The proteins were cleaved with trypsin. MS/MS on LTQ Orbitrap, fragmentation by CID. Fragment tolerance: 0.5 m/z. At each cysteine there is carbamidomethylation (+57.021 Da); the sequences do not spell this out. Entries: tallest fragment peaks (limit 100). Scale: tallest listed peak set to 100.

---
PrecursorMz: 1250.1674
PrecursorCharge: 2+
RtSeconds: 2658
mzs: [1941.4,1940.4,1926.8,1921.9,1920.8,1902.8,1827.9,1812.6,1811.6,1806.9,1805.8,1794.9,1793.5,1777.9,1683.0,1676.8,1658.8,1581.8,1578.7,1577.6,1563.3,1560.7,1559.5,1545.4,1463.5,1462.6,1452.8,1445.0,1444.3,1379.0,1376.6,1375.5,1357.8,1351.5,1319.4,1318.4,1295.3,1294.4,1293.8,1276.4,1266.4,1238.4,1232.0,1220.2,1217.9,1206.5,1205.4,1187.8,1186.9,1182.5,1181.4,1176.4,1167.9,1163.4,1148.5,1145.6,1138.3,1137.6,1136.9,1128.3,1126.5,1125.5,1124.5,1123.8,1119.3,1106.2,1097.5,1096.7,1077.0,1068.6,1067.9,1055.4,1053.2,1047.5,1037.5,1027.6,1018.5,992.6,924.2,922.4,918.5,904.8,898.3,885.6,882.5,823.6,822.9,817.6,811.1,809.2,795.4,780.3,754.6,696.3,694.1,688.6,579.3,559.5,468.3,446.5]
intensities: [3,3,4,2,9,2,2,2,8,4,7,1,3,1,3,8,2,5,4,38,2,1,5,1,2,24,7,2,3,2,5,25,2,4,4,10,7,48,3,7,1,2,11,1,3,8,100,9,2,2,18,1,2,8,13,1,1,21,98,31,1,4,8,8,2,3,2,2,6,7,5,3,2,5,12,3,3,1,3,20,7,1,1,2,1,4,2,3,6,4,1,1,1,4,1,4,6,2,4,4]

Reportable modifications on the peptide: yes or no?
No reportable modification.

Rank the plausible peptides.
- LIPAALDEVDSGIGTETEEIVISK (confidence 99%)

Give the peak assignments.
b6 579.3, y7 817.6, y8 918.5, b9 922.4, b10 1037.5, y9 1047.5, b11 1124.5, b11 iso1 1125.5, y22-H2O²⁺ 1128.3, y22²⁺ 1136.9, y10 1148.5, b12-H2O 1163.4, b12 1181.4, b12 iso1 1182.5, y11 1205.4, y11 iso1 1206.5, b13-H2O 1276.4, b13 1294.4, b13 iso1 1295.3, y12 1318.4, y12 iso1 1319.4, b14 1351.5, y13 1375.5, y13 iso1 1376.6, b15 1452.8, y14 1462.6, y14 iso1 1463.5, y15 1577.6, y15 iso1 1578.7, b16 1581.8, y16-H2O 1658.8, y16 1676.8, y17 1805.8, y17 iso1 1806.9, b18 1811.6, b18 iso1 1812.6, y18 1920.8, y18 iso1 1921.9

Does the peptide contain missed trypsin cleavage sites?
None were missed.

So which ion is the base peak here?
m/z: 1205.4 | Ion: y11 | Description: the last 11 residues (GTETEEIVISK), charge 1+